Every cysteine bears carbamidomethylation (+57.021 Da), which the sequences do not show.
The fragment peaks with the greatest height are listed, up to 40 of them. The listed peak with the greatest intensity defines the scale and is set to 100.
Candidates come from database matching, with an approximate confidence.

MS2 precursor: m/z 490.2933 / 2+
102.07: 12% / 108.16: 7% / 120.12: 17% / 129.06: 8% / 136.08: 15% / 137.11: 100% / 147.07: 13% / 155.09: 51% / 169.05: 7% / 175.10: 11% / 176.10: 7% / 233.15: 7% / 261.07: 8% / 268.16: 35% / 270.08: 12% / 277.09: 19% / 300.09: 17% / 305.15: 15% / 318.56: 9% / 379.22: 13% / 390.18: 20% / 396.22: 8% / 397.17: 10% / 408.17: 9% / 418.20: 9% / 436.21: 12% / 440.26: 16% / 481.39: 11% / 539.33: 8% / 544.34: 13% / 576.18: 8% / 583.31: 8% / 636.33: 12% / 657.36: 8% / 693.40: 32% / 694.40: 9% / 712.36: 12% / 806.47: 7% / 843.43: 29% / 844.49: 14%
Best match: K[Label:13C(6)15N(2)]GEIFELK[Label:13C(6)15N(2)] (prob. 99%)
Elemental formula: C33[13C]12H74N6[15N]4O13
Theoretical neutral mass: 978.5721 Da
Precursor error: -0.0 ppm
Share of listed intensity explained: 56%
Cleavages seen: 6 of 7
Peak identities:
F immonium	120.12
y1-H2O	137.11
y1	155.09
y2	268.16
b3-H2O	305.15
y3-H2O	379.22
y3	397.17
b4-H2O	418.20
b4	436.21
precursor-H2O 2+	481.39
y4	544.34
b5	583.31
y5	657.36
b6	712.36
y7	843.43
y7 isotope	844.49

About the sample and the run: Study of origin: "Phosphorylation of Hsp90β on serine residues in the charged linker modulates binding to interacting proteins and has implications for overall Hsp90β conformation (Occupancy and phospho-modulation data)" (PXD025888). The material is from Homo sapiens. Spectra were acquired on Orbitrap Fusion. Fragment tolerance: 0.5 m/z.